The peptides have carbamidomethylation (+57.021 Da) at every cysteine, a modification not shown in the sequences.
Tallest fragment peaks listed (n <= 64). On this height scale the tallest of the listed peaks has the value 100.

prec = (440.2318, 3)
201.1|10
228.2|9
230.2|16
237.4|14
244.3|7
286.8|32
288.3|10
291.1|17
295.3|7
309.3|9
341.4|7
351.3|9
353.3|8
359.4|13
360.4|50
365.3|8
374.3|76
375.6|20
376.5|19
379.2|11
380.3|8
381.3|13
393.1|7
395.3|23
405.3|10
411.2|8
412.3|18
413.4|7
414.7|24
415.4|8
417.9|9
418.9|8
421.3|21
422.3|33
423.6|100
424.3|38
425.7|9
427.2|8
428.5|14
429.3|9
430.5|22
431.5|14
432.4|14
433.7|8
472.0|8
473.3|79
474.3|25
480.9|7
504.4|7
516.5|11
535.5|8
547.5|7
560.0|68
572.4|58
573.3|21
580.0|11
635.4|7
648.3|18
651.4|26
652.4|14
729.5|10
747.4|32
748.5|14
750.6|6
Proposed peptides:
* TVTACDVVNALR	secure
Calculated mass: 1317.6711 Da; Backbone bonds with an ion: 6 of 11; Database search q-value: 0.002; Measured neutral mass: 1317.674 Da; Order taken from the database: T1-V2, T3-D6, L11-R12
Assigned peaks: {"y2": 288.3, "y3": 359.4, "y4": 473.3, "y4(2+)": 237.4, "y5": 572.4, "y5(2+)": 286.8, "y10(2+)": 560.0, "b2": 201.1, "b6": 648.3, "b7": 747.4, "b7(2+)": 374.3, "b8(2+)": 423.6, "b9(2+)": 480.9, "b10(2+)": 516.5, "b9-18(2+)": 472.0, "y4 13C": 474.3, "y5 13C": 573.3, "b7 13C": 748.5}

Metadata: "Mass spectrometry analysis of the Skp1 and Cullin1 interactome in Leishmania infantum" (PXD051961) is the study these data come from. The sample comes from Leishmania infantum. Promastigote NP-40 lysates (20 mg protein) immunoprecipitated with anti-myc beads, on-bead trypsin digestion, C18 StageTip desalting; EASY-nLC PicoFrit C18 65 min gradient, Orbitrap Velos DDA top20 CID; Proteome Discoverer/Sequest. Recorded for this sample: material: promastigote cells; genotype: 3xmyc-mCherry::SKP1 tagged; treatment: anti-myc pull-down, bait SKP1; extract: anti-myc immunoprecipitate, on-bead tryptic digest. Proteins were subjected to digestion with trypsin. Peptides were fragmented with CID and the spectra were recorded on LTQ Orbitrap Velos. Fragment masses are of low resolution, good to about 0.5 m/z.